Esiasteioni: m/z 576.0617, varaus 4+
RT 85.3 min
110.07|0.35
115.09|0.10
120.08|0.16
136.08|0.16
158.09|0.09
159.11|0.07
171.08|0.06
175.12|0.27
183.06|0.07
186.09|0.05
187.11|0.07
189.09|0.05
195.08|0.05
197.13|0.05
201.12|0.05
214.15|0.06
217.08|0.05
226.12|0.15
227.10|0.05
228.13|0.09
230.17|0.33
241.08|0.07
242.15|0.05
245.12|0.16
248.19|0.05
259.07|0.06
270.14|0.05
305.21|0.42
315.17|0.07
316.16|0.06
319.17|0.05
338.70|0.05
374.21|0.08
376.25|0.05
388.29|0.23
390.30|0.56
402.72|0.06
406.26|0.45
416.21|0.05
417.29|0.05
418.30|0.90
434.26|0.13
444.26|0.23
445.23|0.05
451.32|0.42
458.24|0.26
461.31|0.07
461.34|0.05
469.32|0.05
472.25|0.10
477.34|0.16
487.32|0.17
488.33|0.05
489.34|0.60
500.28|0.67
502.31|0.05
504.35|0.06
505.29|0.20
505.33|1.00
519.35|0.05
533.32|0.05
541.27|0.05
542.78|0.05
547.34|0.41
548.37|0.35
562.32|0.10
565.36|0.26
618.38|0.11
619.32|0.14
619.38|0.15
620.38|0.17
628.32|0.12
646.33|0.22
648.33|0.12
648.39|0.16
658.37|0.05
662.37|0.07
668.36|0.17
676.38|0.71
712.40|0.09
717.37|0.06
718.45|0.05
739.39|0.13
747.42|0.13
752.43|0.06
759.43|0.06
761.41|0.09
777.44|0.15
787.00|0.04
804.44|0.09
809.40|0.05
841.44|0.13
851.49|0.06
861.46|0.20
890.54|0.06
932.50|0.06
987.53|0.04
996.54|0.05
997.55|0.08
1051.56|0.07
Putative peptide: [TMTpro]-LEEAGGATSVQIEM[Oxidation]NK[TMTpro], very strong, 99%
Molecular formula: C85[13C]14H167N21[15N]4O34S
Theoretical neutral mass: 2300.2179 Da
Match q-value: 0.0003
Observed mass: 2300.218 Da
Residues whose order the peaks leave open: T8-I12
Identified fragments:
186.09 AGG internal
305.21 whole tag
315.17 SVQ internal
390.30 a1
416.21 TSVQ internal
418.30 b1
451.32 y1
519.35 a2
547.34 b2
565.36 y2
648.39 a3
658.37 b3-H2O
676.38 b3
712.40 y3
747.42 b4
777.44 y4-CH4SO
804.44 b5
841.44 y4
861.46 b6
932.50 b7

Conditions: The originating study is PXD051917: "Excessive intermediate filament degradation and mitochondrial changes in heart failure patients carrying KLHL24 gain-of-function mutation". The origin of the sample is Homo sapiens. Digestion protease: trypsin. For these measurements the instrument was Orbitrap Exploris 480 and fragmentation was done by HCD.